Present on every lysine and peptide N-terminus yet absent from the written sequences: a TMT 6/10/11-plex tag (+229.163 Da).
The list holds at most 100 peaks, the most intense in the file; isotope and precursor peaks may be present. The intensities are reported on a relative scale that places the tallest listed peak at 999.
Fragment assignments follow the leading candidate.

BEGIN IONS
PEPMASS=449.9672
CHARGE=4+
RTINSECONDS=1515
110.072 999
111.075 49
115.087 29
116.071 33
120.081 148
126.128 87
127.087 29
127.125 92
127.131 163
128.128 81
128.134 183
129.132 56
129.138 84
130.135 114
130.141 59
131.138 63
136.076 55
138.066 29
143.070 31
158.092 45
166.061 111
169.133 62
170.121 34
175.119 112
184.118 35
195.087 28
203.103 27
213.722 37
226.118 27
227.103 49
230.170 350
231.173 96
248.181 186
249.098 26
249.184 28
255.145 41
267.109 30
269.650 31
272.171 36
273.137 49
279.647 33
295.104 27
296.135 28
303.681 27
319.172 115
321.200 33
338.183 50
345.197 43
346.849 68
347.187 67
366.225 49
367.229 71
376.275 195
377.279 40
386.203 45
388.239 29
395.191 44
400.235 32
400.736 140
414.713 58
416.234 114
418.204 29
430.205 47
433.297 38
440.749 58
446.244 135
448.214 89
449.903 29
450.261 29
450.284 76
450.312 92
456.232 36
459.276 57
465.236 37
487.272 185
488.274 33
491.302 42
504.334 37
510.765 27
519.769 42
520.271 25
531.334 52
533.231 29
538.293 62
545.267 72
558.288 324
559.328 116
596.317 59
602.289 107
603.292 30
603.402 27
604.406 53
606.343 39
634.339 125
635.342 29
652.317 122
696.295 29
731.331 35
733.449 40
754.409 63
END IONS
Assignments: 175.119 -> y1; 319.172 -> y3; 448.214 -> y4; 545.267 -> y5; 273.137 -> y5^2+; 602.289 -> y6; 731.331 -> y7; 345.197 -> b1; 416.234 -> b2; 487.272 -> b3; 634.339 -> b4; 386.203 -> b5^2+; 414.713 -> b6^2+; 465.236 -> b7^2+; 418.204 -> b10^3+; 158.092 -> y1-NH3; 430.205 -> y4-H2O; 456.232 -> b7-H2O^2+; 388.239 -> a2; 459.276 -> a3; 606.343 -> a4; 195.087 -> int HG; 227.103 -> int PE; 249.098 -> int HE-H2O; 267.109 -> int HE; 296.135 -> int HGT; 110.072 -> imm H; 120.081 -> imm F; 230.170 -> cleaved tag; 126.128 -> reporter; 127.125 -> reporter; 127.131 -> reporter; 128.128 -> reporter; 128.134 -> reporter; 129.132 -> reporter; 129.138 -> reporter; 130.135 -> reporter; 130.141 -> reporter; 131.138 -> reporter; 111.075 -> imm H isotope; 231.173 -> cleaved tag isotope; 488.274 -> b3 isotope; 603.292 -> y6 isotope; 635.342 -> b4 isotope
Assignment: DAAFHGTHEGPEGSR [0.99]
Modified residues: only the fixed ones
Error: -2.4 ppm
Bonds covered: 13 of 14
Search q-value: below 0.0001

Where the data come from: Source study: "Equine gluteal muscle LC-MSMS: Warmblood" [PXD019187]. The sample derives from Equus caballus. The sample: strain: Warmblood; material: gluteus medius muscle; mixed groups: myofibrillar myopathy and control horses in one TMT10 set; extract: RIPA buffer protein extract, tryptic peptides. Protein digestion was performed with trypsin. Instrument | Q Exactive HF.